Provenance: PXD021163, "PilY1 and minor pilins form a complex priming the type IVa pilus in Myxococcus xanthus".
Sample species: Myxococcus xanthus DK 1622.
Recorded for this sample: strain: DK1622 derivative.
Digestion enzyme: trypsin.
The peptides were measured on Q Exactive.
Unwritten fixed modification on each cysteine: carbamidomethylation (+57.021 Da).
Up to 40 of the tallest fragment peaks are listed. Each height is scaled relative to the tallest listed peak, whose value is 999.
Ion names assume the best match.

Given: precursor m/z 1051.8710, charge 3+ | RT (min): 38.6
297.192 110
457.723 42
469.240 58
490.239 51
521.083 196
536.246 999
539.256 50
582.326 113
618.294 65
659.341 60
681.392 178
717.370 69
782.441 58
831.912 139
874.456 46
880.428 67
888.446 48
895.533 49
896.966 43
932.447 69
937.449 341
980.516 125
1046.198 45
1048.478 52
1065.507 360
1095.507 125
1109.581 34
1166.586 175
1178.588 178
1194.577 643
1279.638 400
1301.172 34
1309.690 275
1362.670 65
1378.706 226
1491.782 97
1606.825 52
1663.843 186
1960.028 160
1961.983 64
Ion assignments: 490.239 [y4]; 618.294 [y5]; 717.370 [y6]; 880.428 [y7]; 937.449 [y8]; 1065.507 [y9]; 1178.588 [y10]; 1279.638 [y11]; 1378.706 [y12]; 1491.782 [y13]; 1606.825 [y14]; 1663.843 [y15]; 1960.028 [y18]; 980.516 [y18++]; 1309.690 [y24++]; 536.246 [b4]; 932.447 [b8]; 1095.507 [b9]; 1194.577 [b10]; 1362.670 [b12]; 831.912 [b15++]; 888.446 [b16++]; 1048.478 [y9-NH3]; 1301.172 [y24-NH3++]; 457.723 [b8-H2O++]; 539.256 [b9-H2O++]; 1166.586 [a10]; 1046.198 [precursor-NH3+++]; 297.192 [internal PAK]; 469.240 [internal PAKGD]; 582.326 [internal PAKGDI]; 659.341 [internal PPTTYV]
Sequences that fit:
* YRTDPPTTYVPAKGDIVTIQGYVQNNSR (confidence 99%)
Mods: none
Molecular formula: C139H217N39O45
Cleavages seen: 17 of 27
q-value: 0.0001
Protein: Uncharacterized protein (MXAN_2595, Q1D959)
Location: 132-159
Species: Myxococcus xanthus
Order not fixed by the main ion series: Y1-D4, P5-T8, P11-A12, N25-R28